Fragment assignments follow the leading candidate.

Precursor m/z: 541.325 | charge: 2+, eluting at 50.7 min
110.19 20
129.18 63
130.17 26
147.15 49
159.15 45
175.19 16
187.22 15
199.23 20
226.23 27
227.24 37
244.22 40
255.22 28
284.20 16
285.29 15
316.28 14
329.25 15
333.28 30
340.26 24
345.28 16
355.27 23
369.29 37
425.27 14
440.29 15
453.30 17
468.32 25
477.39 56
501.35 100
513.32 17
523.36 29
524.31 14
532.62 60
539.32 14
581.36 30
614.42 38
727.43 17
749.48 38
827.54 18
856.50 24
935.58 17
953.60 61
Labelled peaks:
501.35  y4
129.18  y1-H2O
953.60  y8
532.62  parent-H2O 2+
477.39  y8 2+
147.15  y1
159.15  imm. W
749.48  b7
614.42  y5
333.28  y2
581.36  b5
226.23  b2
468.32  b4
856.50  y7
355.27  b3
935.58  b8
727.43  y6
316.28  y2-NH3
Leading candidate: KPELIPAWK (high)
Modifications: none
Monoisotopic mass: 1080.6332 Da
Order not shown by the fragments: P6-A7

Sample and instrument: Taxon: Salmonella phage SPN3US. The sample: material: cells; medium: M9CA medium with glucose. Digestion of the proteins employed trypsin. Instrument | Orbitrap Fusion Lumos. Fragment m/z values are accurate only to about 0.5.